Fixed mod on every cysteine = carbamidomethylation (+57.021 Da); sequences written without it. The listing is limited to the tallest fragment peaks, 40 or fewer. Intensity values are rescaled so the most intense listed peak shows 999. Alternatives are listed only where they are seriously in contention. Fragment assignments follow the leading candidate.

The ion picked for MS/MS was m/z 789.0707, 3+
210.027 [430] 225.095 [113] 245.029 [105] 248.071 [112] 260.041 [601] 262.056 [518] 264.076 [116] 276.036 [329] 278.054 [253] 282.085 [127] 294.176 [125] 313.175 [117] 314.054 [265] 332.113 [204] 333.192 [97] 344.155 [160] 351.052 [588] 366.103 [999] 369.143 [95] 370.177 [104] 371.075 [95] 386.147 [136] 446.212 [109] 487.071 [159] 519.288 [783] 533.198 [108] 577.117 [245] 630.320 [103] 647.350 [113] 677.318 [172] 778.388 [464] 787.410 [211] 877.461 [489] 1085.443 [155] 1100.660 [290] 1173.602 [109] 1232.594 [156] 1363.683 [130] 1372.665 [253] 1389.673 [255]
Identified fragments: y2 = 294.176; y4 = 519.288; y5 = 647.350; y6 = 778.388; y7 = 877.461; b4 = 344.155; b7 = 677.318; b14 = 1389.673; y5-NH3 = 630.320; y10-H2O = 1173.602; b3-H2O = 225.095; b8-H2O = 787.410; b14-NH3 = 1372.665
Peptide: GANTSFVKNPTGNTVVMQPQFK [90%]
PTMs: none
Chemical formula: C104H165N29O32S
Calculated mass: 2364.1896 Da
Bond coverage: 8 of 21
Protein: Small ribosomal subunit protein mS46 (RSM28, Q03430)
Location: 103-124
Species: Saccharomyces cerevisiae
Neutral mass: 2364.190 Da

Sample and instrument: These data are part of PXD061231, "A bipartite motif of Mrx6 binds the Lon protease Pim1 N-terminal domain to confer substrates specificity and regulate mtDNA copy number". Sample: Saccharomyces cerevisiae. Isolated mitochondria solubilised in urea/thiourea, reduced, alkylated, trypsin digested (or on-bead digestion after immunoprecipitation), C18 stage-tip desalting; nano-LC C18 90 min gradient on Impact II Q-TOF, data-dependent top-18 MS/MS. Sample details: material: mitochondria. Protease used: trypsin. The instrument was impact II. Note that fragments of known charge are reported as if singly charged.